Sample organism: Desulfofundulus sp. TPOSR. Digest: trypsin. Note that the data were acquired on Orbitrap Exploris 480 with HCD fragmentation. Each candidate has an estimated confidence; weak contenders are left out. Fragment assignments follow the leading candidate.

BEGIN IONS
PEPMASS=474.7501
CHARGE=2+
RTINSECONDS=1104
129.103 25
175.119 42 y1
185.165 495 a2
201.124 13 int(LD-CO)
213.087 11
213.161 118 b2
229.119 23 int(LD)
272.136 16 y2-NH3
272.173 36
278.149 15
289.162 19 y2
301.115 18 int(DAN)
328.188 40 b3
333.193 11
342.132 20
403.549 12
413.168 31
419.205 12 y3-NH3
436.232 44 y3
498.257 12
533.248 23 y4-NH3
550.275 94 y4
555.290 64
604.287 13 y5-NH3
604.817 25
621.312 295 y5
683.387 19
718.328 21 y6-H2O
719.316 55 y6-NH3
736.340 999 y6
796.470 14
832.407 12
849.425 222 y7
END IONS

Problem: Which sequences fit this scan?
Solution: VLDANFNR - confident

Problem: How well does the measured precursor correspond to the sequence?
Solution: The calculated value is m/z 474.7485, and the resulting error is +3.3 ppm.

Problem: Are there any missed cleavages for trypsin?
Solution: No, none.

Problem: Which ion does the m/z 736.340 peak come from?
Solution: The ion at m/z 736.340 is y6, corresponding to the last 6 residues (DANFNR), charge 1+.

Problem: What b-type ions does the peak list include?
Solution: b2 and b3.